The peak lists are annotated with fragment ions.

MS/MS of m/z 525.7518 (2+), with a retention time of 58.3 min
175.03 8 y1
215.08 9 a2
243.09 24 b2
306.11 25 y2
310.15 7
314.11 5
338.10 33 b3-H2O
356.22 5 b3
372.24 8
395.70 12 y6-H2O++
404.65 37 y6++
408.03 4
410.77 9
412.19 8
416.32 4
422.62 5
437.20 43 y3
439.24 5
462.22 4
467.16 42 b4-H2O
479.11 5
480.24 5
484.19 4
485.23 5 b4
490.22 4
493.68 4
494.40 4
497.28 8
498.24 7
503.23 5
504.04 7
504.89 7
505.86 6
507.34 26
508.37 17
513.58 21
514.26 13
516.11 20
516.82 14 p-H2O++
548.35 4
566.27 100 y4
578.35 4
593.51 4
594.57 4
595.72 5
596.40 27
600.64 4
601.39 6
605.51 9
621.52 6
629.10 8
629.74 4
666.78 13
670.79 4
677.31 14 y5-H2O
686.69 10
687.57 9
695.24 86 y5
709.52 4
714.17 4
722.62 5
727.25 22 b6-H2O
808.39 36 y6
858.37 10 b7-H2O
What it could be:
1. ELLEEMMR (confidence 99%)
Modifications: none | Elemental formula: C43H75N11O15S2 | Calculated monoisotopic mass: 1049.4886 Da | Error: +0.5 ppm | Bond coverage: 6 of 7 | Protein: Cobalamin synthesis protein cobW C-terminal domain-containing protein (SAMN02745229_00430, A0A1M5SXG7) | Taxon: Butyrivibrio fibrisolvens

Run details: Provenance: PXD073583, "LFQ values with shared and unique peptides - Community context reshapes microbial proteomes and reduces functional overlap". Recorded for this sample: medium: YCFA medium. Protease for the digest: trypsin. Spectra were acquired by CID fragmentation. Fragments were measured at unit resolution, so match them within 0.5 m/z.